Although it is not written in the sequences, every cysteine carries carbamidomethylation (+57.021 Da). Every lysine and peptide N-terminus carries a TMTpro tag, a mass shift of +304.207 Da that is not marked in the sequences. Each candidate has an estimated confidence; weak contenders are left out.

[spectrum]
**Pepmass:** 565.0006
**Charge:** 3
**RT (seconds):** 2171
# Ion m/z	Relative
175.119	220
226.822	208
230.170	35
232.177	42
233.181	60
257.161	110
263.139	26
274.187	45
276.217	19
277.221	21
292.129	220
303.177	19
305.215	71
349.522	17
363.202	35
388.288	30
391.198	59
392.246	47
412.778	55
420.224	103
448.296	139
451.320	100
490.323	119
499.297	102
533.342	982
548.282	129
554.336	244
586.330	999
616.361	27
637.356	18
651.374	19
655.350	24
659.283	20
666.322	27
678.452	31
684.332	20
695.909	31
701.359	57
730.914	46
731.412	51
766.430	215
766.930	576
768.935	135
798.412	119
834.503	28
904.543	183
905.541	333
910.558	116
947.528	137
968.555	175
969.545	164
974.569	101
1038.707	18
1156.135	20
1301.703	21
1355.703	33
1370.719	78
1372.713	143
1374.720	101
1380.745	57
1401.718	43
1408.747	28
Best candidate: SKAPN[Deamidated]SPVAGR
ID confidence: 99%
Also possible: -
PTMs: deamidation on N5; Calculated mass: 1691.9816 Da; Mass error: -0.9 ppm; Backbone bonds with an ion: 8 of 10; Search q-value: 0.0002; Residues the ladder does not order: P7-V8, A9-G10
Fragment assignments:
  175.119 y1
  303.177 y3
  305.215 intact tag
  391.198 y8-17^2
  392.246 b1
  412.778 b2^2
  448.296 b3^2
  499.297 y5
  554.336 b5^2
  586.330 y6
  651.374 y10^2
  684.332 y7-17
  695.909 b8^2
  701.359 y7
  798.412 y8

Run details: Proteolytic enzyme: trypsin. Run on Orbitrap Fusion Lumos.